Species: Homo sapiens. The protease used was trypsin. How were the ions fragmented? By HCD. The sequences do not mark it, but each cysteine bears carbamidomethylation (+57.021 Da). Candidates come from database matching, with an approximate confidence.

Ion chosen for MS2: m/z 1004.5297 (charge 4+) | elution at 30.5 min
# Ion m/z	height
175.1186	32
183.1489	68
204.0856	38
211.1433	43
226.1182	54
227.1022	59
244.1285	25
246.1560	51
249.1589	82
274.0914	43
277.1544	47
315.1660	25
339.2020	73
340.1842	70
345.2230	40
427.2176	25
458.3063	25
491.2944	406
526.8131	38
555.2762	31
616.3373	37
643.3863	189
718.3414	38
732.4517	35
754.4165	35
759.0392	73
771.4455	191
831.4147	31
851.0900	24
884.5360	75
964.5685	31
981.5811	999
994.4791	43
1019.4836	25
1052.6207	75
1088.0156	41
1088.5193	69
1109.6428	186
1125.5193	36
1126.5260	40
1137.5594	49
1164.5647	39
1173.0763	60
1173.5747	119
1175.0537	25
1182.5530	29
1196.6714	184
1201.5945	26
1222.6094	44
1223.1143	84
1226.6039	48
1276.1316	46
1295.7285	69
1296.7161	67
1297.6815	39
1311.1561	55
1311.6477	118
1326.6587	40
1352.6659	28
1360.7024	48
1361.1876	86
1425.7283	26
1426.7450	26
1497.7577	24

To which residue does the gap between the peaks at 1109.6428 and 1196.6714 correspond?
Spacing 87.0286 -> serine (S), residue mass 87.0320.

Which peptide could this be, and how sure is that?
LYPELSQYMGLSLNEEEIRANVAVVSGAPLQGQLVAR
Probability: 99%
Other contenders: n/a

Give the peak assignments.
  175.1186 y(1)+
  183.1489 internal-PL-CO
  211.1433 internal-PL
  226.1182 internal-GAP
  227.1022 internal-PE
  244.1285 internal-VSG
  246.1560 y(2)+
  249.1589 a(2)+
  277.1544 b(2)+
  315.1660 internal-SLN
  339.2020 internal-PLQ
  340.1842 internal-PEL
  345.2230 y(3)+
  427.2176 internal-PELS
  458.3063 y(4)+
  491.2944 y(9)++
  526.8131 y(10)++
  555.2762 internal-PELSQ
  616.3373 b(5)+
  643.3863 y(6)+
  718.3414 internal-PELSQY
  754.4165 y(7)-NH3+
  771.4455 y(7)+
  831.4147 b(7)+
  884.5360 y(8)+
  964.5685 y(9)-NH3+
  981.5811 y(9)+
  994.4791 b(8)+
  1052.6207 y(10)+
  1109.6428 y(11)+
  1125.5193 b(9)+
  1126.5260 b(9)+ M+1
  1182.5530 b(10)+
  1196.6714 y(12)+
  1295.7285 y(13)+
  1311.1561 b(23)++
  1311.6477 b(23)++ M+1

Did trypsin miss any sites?
1, namely after R19.